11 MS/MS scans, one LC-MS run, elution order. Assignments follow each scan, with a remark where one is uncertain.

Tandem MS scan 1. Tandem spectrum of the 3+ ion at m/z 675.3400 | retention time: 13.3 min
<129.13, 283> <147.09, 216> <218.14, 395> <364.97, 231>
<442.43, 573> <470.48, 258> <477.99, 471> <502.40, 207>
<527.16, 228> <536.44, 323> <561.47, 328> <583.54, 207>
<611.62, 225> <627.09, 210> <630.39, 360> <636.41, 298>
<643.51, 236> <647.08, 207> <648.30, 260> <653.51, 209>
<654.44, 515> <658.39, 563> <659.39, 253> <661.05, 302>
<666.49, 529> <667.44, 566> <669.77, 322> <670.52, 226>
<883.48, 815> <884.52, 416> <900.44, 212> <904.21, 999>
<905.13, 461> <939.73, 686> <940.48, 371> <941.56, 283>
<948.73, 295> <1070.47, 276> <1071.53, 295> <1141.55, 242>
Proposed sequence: SPLRQ(+0.98)ETQEAPGPREEAK
Confidence: 50%
Lower-ranked matches: SPLRQETQ(+0.98)EAPGPREEAK, probability 35%; another sequence or form, probability 15%
Too few site-determining ions to place the modification firmly.
Matched peaks, taking the likeliest candidate:
<129.13, 283> [y1-H2O] <147.09, 216> [y1] <218.14, 395> [y2] <364.97, 231> [unknown]
<442.43, 573> [y8 2+] <470.48, 258> [unknown] <477.99, 471> [y9 2+] <502.40, 207> [unknown]
<527.16, 228> [b9-H2O 2+ or b9-NH3 2+] <536.44, 323> [unknown] <561.47, 328> [unknown] <583.54, 207> [b5]
<611.62, 225> [unknown] <627.09, 210> [b17 3+] <630.39, 360> [unknown] <636.41, 298> [unknown]
<643.51, 236> [unknown] <647.08, 207> [unknown] <648.30, 260> [unknown] <653.51, 209> [unknown]
<654.44, 515> [unknown] <658.39, 563> [unknown] <659.39, 253> [unknown] <661.05, 302> [unknown]
<666.49, 529> [unknown] <667.44, 566> [unknown] <669.77, 322> [parent-H2O 3+] <670.52, 226> [unknown]
<883.48, 815> [y8] <884.52, 416> [y8 isotope] <900.44, 212> [unknown] <904.21, 999> [b16 2+]
<905.13, 461> [unknown] <939.73, 686> [b17 2+] <940.48, 371> [unknown] <941.56, 283> [unknown]
<948.73, 295> [unknown] <1070.47, 276> [b9] <1071.53, 295> [unknown] <1141.55, 242> [b10]

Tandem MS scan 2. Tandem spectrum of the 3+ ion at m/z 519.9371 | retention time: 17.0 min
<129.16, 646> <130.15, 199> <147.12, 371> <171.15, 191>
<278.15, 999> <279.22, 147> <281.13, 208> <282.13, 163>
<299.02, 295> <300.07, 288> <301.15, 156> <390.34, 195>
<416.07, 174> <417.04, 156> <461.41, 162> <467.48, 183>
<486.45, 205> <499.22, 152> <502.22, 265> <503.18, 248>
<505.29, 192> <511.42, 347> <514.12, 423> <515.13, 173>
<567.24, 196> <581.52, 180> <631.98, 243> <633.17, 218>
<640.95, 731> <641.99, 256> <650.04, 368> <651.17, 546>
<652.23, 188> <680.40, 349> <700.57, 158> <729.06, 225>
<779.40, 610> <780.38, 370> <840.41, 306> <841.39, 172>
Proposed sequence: TGTHGLLVKQ(+0.98)EDMK
Confidence: 95%
Matched peaks:
<129.16, 646> [y1-H2O] <130.15, 199> [unknown] <147.12, 371> [y1] <171.15, 191> [unknown]
<278.15, 999> [y2] <279.22, 147> [unknown] <281.13, 208> [unknown] <282.13, 163> [unknown]
<299.02, 295> [unknown] <300.07, 288> [unknown] <301.15, 156> [unknown] <390.34, 195> [b8 2+ or y6 2+]
<416.07, 174> [unknown] <417.04, 156> [unknown] <461.41, 162> [unknown] <467.48, 183> [y12 3+]
<486.45, 205> [y13 3+] <499.22, 152> [unknown] <502.22, 265> [unknown] <503.18, 248> [unknown]
<505.29, 192> [unknown] <511.42, 347> [unknown] <514.12, 423> [parent-H2O 3+] <515.13, 173> [unknown]
<567.24, 196> [b6] <581.52, 180> [y10 2+] <631.98, 243> [b12-H2O 2+] <633.17, 218> [unknown]
<640.95, 731> [b12 2+] <641.99, 256> [unknown] <650.04, 368> [y11 2+] <651.17, 546> [y5]
<652.23, 188> [y5 isotope] <680.40, 349> [b7] <700.57, 158> [y12 2+] <729.06, 225> [y13 2+]
<779.40, 610> [y6] <780.38, 370> [y6 isotope] <840.41, 306> [unknown] <841.39, 172> [unknown]

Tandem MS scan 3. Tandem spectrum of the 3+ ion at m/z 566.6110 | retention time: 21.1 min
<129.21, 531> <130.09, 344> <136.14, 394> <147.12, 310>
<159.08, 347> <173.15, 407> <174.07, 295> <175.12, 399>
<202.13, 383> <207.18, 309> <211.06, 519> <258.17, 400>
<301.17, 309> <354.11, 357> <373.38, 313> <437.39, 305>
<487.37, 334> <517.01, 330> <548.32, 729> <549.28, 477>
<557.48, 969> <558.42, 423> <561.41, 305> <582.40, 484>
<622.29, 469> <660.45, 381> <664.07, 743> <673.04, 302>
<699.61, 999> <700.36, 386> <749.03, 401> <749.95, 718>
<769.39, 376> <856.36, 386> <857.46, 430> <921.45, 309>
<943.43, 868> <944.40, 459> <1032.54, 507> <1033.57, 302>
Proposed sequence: NSVAYMDQQ(+0.98)TGNLKK
Confidence: 50%
Lower-ranked matches: NSVAYMDQ(+0.98)QTGNLKK, probability 45%
Too few site-determining ions to place the modification firmly.
Matched peaks, taking the likeliest candidate:
<129.21, 531> [unknown] <130.09, 344> [unknown] <136.14, 394> [imm(Y)] <147.12, 310> [y1]
<159.08, 347> [unknown] <173.15, 407> [unknown] <174.07, 295> [unknown] <175.12, 399> [unknown]
<202.13, 383> [b2] <207.18, 309> [unknown] <211.06, 519> [unknown] <258.17, 400> [unknown]
<301.17, 309> [b3] <354.11, 357> [unknown] <373.38, 313> [unknown] <437.39, 305> [unknown]
<487.37, 334> [unknown] <517.01, 330> [y9 2+] <548.32, 729> [unknown] <549.28, 477> [unknown]
<557.48, 969> [unknown] <558.42, 423> [unknown] <561.41, 305> [unknown] <582.40, 484> [y10 2+]
<622.29, 469> [unknown] <660.45, 381> [y6] <664.07, 743> [y11 2+] <673.04, 302> [unknown]
<699.61, 999> [y12 2+] <700.36, 386> [unknown] <749.03, 401> [y13 2+] <749.95, 718> [unknown]
<769.39, 376> [unknown] <856.36, 386> [unknown] <857.46, 430> [unknown] <921.45, 309> [unknown]
<943.43, 868> [unknown] <944.40, 459> [unknown] <1032.54, 507> [y9] <1033.57, 302> [y9 isotope]

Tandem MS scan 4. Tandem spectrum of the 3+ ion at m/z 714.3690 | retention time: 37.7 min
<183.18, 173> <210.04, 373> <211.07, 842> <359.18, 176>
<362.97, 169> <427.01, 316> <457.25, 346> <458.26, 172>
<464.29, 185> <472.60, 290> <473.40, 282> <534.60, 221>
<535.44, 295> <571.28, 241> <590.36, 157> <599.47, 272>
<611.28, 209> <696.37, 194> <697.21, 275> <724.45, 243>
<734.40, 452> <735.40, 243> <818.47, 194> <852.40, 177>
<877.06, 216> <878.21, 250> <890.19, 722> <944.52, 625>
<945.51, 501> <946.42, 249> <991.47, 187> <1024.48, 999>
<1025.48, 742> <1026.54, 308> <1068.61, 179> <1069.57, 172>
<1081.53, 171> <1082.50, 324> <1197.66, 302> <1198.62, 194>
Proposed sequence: RGHLFLQTDQ(+0.98)PIYNPGQR
Confidence: 80%
Lower-ranked matches: RGHLFLQ(+0.98)TDQPIYNPGQR, probability 15%
Too few site-determining ions to place the modification firmly.
Matched peaks, taking the likeliest candidate:
<183.18, 173> [unknown] <210.04, 373> [unknown] <211.07, 842> [unknown] <359.18, 176> [unknown]
<362.97, 169> [b6 2+] <427.01, 316> [b7 2+] <457.25, 346> [y4] <458.26, 172> [unknown]
<464.29, 185> [b4] <472.60, 290> [unknown] <473.40, 282> [unknown] <534.60, 221> [unknown]
<535.44, 295> [unknown] <571.28, 241> [y5] <590.36, 157> [b10-H2O 2+] <599.47, 272> [b10 2+]
<611.28, 209> [b5] <696.37, 194> [unknown] <697.21, 275> [unknown] <724.45, 243> [b6]
<734.40, 452> [y6] <735.40, 243> [y6 isotope] <818.47, 194> [unknown] <852.40, 177> [b7]
<877.06, 216> [unknown] <878.21, 250> [unknown] <890.19, 722> [unknown] <944.52, 625> [y8]
<945.51, 501> [unknown] <946.42, 249> [unknown] <991.47, 187> [unknown] <1024.48, 999> [unknown]
<1025.48, 742> [unknown] <1026.54, 308> [unknown] <1068.61, 179> [b9] <1069.57, 172> [unknown]
<1081.53, 171> [unknown] <1082.50, 324> [unknown] <1197.66, 302> [b10] <1198.62, 194> [b10 isotope]

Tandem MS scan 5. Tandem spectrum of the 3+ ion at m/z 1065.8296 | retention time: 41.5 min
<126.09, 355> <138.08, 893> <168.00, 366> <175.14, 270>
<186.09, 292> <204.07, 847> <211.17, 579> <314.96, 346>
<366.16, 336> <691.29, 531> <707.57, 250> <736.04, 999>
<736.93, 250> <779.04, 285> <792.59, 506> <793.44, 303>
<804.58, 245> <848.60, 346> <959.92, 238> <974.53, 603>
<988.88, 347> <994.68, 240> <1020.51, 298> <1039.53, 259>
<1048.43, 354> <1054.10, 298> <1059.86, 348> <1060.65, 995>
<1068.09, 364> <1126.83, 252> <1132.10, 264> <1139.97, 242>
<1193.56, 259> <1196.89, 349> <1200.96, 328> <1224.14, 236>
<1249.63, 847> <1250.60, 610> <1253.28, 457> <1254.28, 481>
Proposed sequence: RHQEAQEAC(+57.02)SSQ(+0.98)GLILHGSGMLLPC(+57.02)GSDR
Confidence: 35%
Lower-ranked matches: RHQEAQ(+0.98)EAC(+57.02)SSQGLILHGSGMLLPC(+57.02)GSDR, probability 30%; RHQ(+0.98)EAQEAC(+57.02)SSQGLILHGSGMLLPC(+57.02)GSDR, probability 20%; another sequence or form, probability 15%
Too few site-determining ions to place the modification firmly.
Matched peaks, taking the likeliest candidate:
<126.09, 355> [unknown] <138.08, 893> [unknown] <168.00, 366> [unknown] <175.14, 270> [y1]
<186.09, 292> [unknown] <204.07, 847> [unknown] <211.17, 579> [unknown] <314.96, 346> [unknown]
<366.16, 336> [unknown] <691.29, 531> [y6] <707.57, 250> [b12 2+] <736.04, 999> [b13 2+]
<736.93, 250> [unknown] <779.04, 285> [unknown] <792.59, 506> [b14 2+] <793.44, 303> [unknown]
<804.58, 245> [y7] <848.60, 346> [unknown] <959.92, 238> [unknown] <974.53, 603> [unknown]
<988.88, 347> [unknown] <994.68, 240> [unknown] <1020.51, 298> [unknown] <1039.53, 259> [unknown]
<1048.43, 354> [y9] <1054.10, 298> [unknown] <1059.86, 348> [parent-H2O 3+] <1060.65, 995> [unknown]
<1068.09, 364> [unknown] <1126.83, 252> [unknown] <1132.10, 264> [unknown] <1139.97, 242> [b21 2+]
<1193.56, 259> [unknown] <1196.89, 349> [b22 2+] <1200.96, 328> [unknown] <1224.14, 236> [unknown]
<1249.63, 847> [y12] <1250.60, 610> [y12 isotope] <1253.28, 457> [b23 2+] <1254.28, 481> [unknown]

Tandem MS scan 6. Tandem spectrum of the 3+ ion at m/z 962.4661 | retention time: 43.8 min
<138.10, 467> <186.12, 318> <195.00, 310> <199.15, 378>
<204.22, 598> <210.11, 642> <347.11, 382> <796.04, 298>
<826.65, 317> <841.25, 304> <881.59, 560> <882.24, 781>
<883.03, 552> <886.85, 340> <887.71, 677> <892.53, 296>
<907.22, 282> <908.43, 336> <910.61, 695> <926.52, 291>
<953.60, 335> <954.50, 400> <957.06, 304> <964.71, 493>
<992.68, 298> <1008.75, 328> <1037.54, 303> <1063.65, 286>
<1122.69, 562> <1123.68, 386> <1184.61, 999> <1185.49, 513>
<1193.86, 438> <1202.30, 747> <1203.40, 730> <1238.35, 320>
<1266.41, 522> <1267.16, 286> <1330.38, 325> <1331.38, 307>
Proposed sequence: LIQGAPTIRGDPECHLFYNEQQEAR
Confidence: 80%
Lower-ranked matches: another sequence or form, probability 20%
Matched peaks:
<138.10, 467> [unknown] <186.12, 318> [unknown] <195.00, 310> [unknown] <199.15, 378> [a2]
<204.22, 598> [unknown] <210.11, 642> [unknown] <347.11, 382> [unknown] <796.04, 298> [y20-H2O 3+ or y20-NH3 3+]
<826.65, 317> [unknown] <841.25, 304> [unknown] <881.59, 560> [unknown] <882.24, 781> [y14 2+]
<883.03, 552> [unknown] <886.85, 340> [unknown] <887.71, 677> [unknown] <892.53, 296> [unknown]
<907.22, 282> [unknown] <908.43, 336> [unknown] <910.61, 695> [unknown] <926.52, 291> [unknown]
<953.60, 335> [unknown] <954.50, 400> [unknown] <957.06, 304> [unknown] <964.71, 493> [unknown]
<992.68, 298> [unknown] <1008.75, 328> [unknown] <1037.54, 303> [y8] <1063.65, 286> [b19 2+]
<1122.69, 562> [b11] <1123.68, 386> [b11 isotope] <1184.61, 999> [y9] <1185.49, 513> [y9 isotope]
<1193.86, 438> [unknown] <1202.30, 747> [y20 2+] <1203.40, 730> [unknown] <1238.35, 320> [unknown]
<1266.41, 522> [y22 2+] <1267.16, 286> [unknown] <1330.38, 325> [y23 2+] <1331.38, 307> [unknown]

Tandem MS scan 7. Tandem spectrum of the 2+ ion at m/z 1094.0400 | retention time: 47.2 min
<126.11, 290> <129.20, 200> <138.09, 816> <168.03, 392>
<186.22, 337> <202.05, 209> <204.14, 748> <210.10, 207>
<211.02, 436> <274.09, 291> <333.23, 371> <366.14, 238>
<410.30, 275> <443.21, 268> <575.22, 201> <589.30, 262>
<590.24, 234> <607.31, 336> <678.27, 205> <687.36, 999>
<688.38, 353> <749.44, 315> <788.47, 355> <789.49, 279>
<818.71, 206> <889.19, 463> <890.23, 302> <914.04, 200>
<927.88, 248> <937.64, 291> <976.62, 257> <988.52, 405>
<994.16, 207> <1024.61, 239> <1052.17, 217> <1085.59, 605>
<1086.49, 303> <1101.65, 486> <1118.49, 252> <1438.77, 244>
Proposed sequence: SNNKYAASSYLSLTPEQWK
Confidence: 99%
Matched peaks:
<126.11, 290> [unknown] <129.20, 200> [y1-H2O] <138.09, 816> [unknown] <168.03, 392> [unknown]
<186.22, 337> [unknown] <202.05, 209> [b2] <204.14, 748> [unknown] <210.10, 207> [unknown]
<211.02, 436> [unknown] <274.09, 291> [unknown] <333.23, 371> [y2] <366.14, 238> [unknown]
<410.30, 275> [unknown] <443.21, 268> [y3-H2O] <575.22, 201> [unknown] <589.30, 262> [b5-H2O]
<590.24, 234> [unknown] <607.31, 336> [b5] <678.27, 205> [b6] <687.36, 999> [y5]
<688.38, 353> [y5 isotope] <749.44, 315> [b7] <788.47, 355> [y6] <789.49, 279> [unknown]
<818.71, 206> [unknown] <889.19, 463> [unknown] <890.23, 302> [unknown] <914.04, 200> [unknown]
<927.88, 248> [unknown] <937.64, 291> [unknown] <976.62, 257> [unknown] <988.52, 405> [y8]
<994.16, 207> [unknown] <1024.61, 239> [unknown] <1052.17, 217> [unknown] <1085.59, 605> [unknown]
<1086.49, 303> [unknown] <1101.65, 486> [y9] <1118.49, 252> [unknown] <1438.77, 244> [y12]

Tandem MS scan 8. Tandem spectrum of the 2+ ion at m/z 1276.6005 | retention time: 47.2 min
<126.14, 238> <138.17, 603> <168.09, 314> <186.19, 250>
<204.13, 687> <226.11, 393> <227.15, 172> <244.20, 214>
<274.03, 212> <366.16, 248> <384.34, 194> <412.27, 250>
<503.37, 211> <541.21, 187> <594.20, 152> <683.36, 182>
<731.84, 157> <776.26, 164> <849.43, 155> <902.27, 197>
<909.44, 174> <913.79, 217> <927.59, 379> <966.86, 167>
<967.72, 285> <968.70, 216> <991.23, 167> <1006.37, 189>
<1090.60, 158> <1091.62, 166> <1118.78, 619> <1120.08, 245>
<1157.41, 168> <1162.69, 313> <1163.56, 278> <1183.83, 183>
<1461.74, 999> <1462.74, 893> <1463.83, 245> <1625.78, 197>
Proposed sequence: ADEPQWSLYPSDSQ(+0.98)VSEEVKTR
Confidence: 65%
Lower-ranked matches: ADEPQWSLYPSDSQVSEEVKTR at M+1, probability 25%
The 1 Da shift has two readings: isotope or deamidation.
Matched peaks, taking the likeliest candidate:
<126.14, 238> [unknown] <138.17, 603> [unknown] <168.09, 314> [unknown] <186.19, 250> [unknown]
<204.13, 687> [unknown] <226.11, 393> [unknown] <227.15, 172> [unknown] <244.20, 214> [unknown]
<274.03, 212> [unknown] <366.16, 248> [unknown] <384.34, 194> [unknown] <412.27, 250> [unknown]
<503.37, 211> [y4] <541.21, 187> [b5] <594.20, 152> [unknown] <683.36, 182> [y12 2+]
<731.84, 157> [y13 2+] <776.26, 164> [unknown] <849.43, 155> [unknown] <902.27, 197> [unknown]
<909.44, 174> [b8-H2O] <913.79, 217> [y16 2+] <927.59, 379> [b8] <966.86, 167> [unknown]
<967.72, 285> [unknown] <968.70, 216> [unknown] <991.23, 167> [unknown] <1006.37, 189> [y17 2+]
<1090.60, 158> [b9] <1091.62, 166> [unknown] <1118.78, 619> [y19 2+] <1120.08, 245> [unknown]
<1157.41, 168> [unknown] <1162.69, 313> [unknown] <1163.56, 278> [unknown] <1183.83, 183> [y20 2+]
<1461.74, 999> [unknown] <1462.74, 893> [y13] <1463.83, 245> [y13 isotope] <1625.78, 197> [y14]

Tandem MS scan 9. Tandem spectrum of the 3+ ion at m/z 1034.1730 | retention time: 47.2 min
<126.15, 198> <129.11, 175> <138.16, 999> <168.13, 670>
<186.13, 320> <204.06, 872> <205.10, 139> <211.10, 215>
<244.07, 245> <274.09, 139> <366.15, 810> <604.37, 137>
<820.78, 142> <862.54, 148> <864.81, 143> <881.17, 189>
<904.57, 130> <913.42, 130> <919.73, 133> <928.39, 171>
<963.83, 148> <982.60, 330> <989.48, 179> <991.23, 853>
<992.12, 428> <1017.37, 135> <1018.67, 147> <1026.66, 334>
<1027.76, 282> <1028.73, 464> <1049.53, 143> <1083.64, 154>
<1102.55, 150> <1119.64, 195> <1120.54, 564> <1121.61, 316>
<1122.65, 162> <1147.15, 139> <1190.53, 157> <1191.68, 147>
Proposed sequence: KLSEN(+0.98)TDFLAPGVSSFTDSNQQESITKR
Confidence: 55%
Lower-ranked matches: KLSENTDFLAPGVSSFTDSN(+0.98)QQESITKR, probability 10%; KLSENTDFLAPGVSSFTDSNQQ(+0.98)ESITKR, probability 10%; another sequence or form, probability 25%
Too few site-determining ions to place the modification firmly.
Matched peaks, taking the likeliest candidate:
<126.15, 198> [unknown] <129.11, 175> [unknown] <138.16, 999> [unknown] <168.13, 670> [unknown]
<186.13, 320> [unknown] <204.06, 872> [unknown] <205.10, 139> [unknown] <211.10, 215> [unknown]
<244.07, 245> [unknown] <274.09, 139> [unknown] <366.15, 810> [unknown] <604.37, 137> [y5]
<820.78, 142> [y14 2+] <862.54, 148> [unknown] <864.81, 143> [y15 2+] <881.17, 189> [unknown]
<904.57, 130> [unknown] <913.42, 130> [unknown] <919.73, 133> [unknown] <928.39, 171> [unknown]
<963.83, 148> [unknown] <982.60, 330> [unknown] <989.48, 179> [y8] <991.23, 853> [y18 2+]
<992.12, 428> [unknown] <1017.37, 135> [unknown] <1018.67, 147> [unknown] <1026.66, 334> [y19 2+]
<1027.76, 282> [unknown] <1028.73, 464> [unknown] <1049.53, 143> [b9] <1083.64, 154> [unknown]
<1102.55, 150> [b10-H2O] <1119.64, 195> [unknown] <1120.54, 564> [b10 or b21 2+] <1121.61, 316> [unknown]
<1122.65, 162> [unknown] <1147.15, 139> [unknown] <1190.53, 157> [y10] <1191.68, 147> [y10 isotope]

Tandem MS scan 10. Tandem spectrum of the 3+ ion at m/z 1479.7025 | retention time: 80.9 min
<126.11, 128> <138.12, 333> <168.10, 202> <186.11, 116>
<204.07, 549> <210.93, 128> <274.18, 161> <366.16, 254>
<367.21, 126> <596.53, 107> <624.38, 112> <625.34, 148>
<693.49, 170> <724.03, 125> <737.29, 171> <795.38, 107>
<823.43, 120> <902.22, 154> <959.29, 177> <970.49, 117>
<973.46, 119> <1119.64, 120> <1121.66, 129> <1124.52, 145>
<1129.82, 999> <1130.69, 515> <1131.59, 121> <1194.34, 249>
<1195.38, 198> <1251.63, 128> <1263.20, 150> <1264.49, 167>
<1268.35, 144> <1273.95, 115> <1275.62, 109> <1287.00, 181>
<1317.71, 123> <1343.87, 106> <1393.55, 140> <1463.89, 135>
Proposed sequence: YFLAELLSEPNQTENDALEPEDLSQAAEQDEMRLELQR at M+2
Confidence: 70%
Lower-ranked matches: YFLAELLSEPNQTEN(+0.98)DALEPEDLSQAAEQDEMRLELQR at M+1, probability 5%; another sequence or form, probability 25%
The 1 Da shift has two readings: isotope or deamidation.
Matched peaks, taking the likeliest candidate:
<126.11, 128> [unknown] <138.12, 333> [unknown] <168.10, 202> [unknown] <186.11, 116> [unknown]
<204.07, 549> [unknown] <210.93, 128> [unknown] <274.18, 161> [unknown] <366.16, 254> [unknown]
<367.21, 126> [unknown] <596.53, 107> [unknown] <624.38, 112> [b5] <625.34, 148> [unknown]
<693.49, 170> [unknown] <724.03, 125> [y11 2+] <737.29, 171> [b6] <795.38, 107> [unknown]
<823.43, 120> [unknown] <902.22, 154> [unknown] <959.29, 177> [y16 2+] <970.49, 117> [unknown]
<973.46, 119> [unknown] <1119.64, 120> [unknown] <1121.66, 129> [unknown] <1124.52, 145> [unknown]
<1129.82, 999> [y19 2+] <1130.69, 515> [unknown] <1131.59, 121> [unknown] <1194.34, 249> [y20 2+]
<1195.38, 198> [unknown] <1251.63, 128> [unknown] <1263.20, 150> [unknown] <1264.49, 167> [unknown]
<1268.35, 144> [unknown] <1273.95, 115> [unknown] <1275.62, 109> [unknown] <1287.00, 181> [unknown]
<1317.71, 123> [y10] <1343.87, 106> [y23 2+] <1393.55, 140> [unknown] <1463.89, 135> [unknown]

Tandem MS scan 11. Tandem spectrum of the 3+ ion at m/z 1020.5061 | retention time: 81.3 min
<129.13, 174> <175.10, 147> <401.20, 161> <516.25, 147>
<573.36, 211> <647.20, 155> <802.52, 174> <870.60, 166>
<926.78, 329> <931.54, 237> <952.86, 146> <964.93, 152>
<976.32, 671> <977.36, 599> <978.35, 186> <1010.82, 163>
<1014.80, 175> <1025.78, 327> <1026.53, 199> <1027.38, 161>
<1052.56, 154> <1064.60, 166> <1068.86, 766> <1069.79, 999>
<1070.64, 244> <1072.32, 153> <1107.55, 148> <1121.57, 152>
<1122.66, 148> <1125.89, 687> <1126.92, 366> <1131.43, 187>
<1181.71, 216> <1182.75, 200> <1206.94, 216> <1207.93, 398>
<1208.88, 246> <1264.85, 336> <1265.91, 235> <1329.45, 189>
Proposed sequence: MPCAEDYLSVVLNQLCVLHEKTPVSDR
Confidence: 99%
Matched peaks:
<129.13, 174> [unknown] <175.10, 147> [y1] <401.20, 161> [unknown] <516.25, 147> [unknown]
<573.36, 211> [y5] <647.20, 155> [b6] <802.52, 174> [y7] <870.60, 166> [unknown]
<926.78, 329> [y16 2+] <931.54, 237> [y8] <952.86, 146> [unknown] <964.93, 152> [unknown]
<976.32, 671> [y17 2+] <977.36, 599> [unknown] <978.35, 186> [unknown] <1010.82, 163> [unknown]
<1014.80, 175> [parent-H2O 3+] <1025.78, 327> [y18 2+] <1026.53, 199> [unknown] <1027.38, 161> [unknown]
<1052.56, 154> [unknown] <1064.60, 166> [unknown] <1068.86, 766> [y19 2+ or y9] <1069.79, 999> [unknown]
<1070.64, 244> [unknown] <1072.32, 153> [unknown] <1107.55, 148> [unknown] <1121.57, 152> [unknown]
<1122.66, 148> [unknown] <1125.89, 687> [y20 2+] <1126.92, 366> [unknown] <1131.43, 187> [unknown]
<1181.71, 216> [y10] <1182.75, 200> [y10 isotope] <1206.94, 216> [unknown] <1207.93, 398> [unknown]
<1208.88, 246> [unknown] <1264.85, 336> [y22 2+] <1265.91, 235> [unknown] <1329.45, 189> [y23 2+]

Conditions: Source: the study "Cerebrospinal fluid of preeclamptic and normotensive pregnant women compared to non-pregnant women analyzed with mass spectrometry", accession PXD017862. The material is from Homo sapiens. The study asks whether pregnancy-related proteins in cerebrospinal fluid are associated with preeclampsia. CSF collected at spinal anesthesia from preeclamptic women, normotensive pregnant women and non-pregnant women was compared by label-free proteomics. Recorded for this sample: material: cerebrospinal fluid. The sample was digested using trypsin. The peptide ions were fragmented by HCD; the mass spectrometer was Orbitrap Fusion Lumos. Fragment m/z values are accurate only to about 0.5.